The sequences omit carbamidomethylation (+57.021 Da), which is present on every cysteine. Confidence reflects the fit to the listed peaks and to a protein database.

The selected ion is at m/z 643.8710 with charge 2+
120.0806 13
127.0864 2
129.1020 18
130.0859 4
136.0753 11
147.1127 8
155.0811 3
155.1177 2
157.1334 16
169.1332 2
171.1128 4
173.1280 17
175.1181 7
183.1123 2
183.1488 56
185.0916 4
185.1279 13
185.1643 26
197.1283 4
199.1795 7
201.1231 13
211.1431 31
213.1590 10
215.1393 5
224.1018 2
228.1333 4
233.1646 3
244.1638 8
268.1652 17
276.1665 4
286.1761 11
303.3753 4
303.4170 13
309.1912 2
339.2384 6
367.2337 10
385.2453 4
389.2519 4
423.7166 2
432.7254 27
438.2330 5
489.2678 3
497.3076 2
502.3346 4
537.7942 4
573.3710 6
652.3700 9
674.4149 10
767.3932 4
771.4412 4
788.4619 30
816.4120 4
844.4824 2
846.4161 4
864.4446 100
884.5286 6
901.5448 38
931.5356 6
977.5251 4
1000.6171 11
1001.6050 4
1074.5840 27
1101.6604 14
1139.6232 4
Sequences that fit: {"LVPLPDTISGFK": "confident"}
Modified residues: none | Calculated mass: 1285.7282 Da | Mass error: -0.6 ppm | Matched intensity: 38% | Protein match: ATP synthase subunit beta (ATP5B, A0A2B4SJB0) | Protein positions: 495-506 | Measured neutral mass: 1285.727 Da
Fragment assignments:
  147.1127 y(1)
  438.2330 y(4)
  652.3700 y(6)
  767.3932 y(7)
  864.4446 y(8)
  432.7254 y(8)^2+
  977.5251 y(9)
  489.2678 y(9)^2+
  1074.5840 y(10)
  537.7942 y(10)^2+
  213.1590 b(2)
  129.1020 y(1)-H2O
  130.0859 y(1)-NH3
  423.7166 y(8)-H2O^2+
  502.3346 b(5)-H2O
  185.1643 a(2)
  120.0806 F immonium
Likely also present: ALTVLNTALLTR (2+), giving y(1) 175.1181, b(2) 185.1279, y(2) 276.1665, b(3) 286.1761, b(4) 385.2453, y(3) 389.2519, y(5) 573.3710, y(6) 674.4149, y(7) 788.4619, y(8) 901.5448, y(9) 1000.6171, y(10) 1101.6604

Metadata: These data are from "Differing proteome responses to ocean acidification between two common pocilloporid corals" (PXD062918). Sample species: Stylophora pistillata. Proteolytic enzyme: trypsin. Method used for fragmentation: HCD.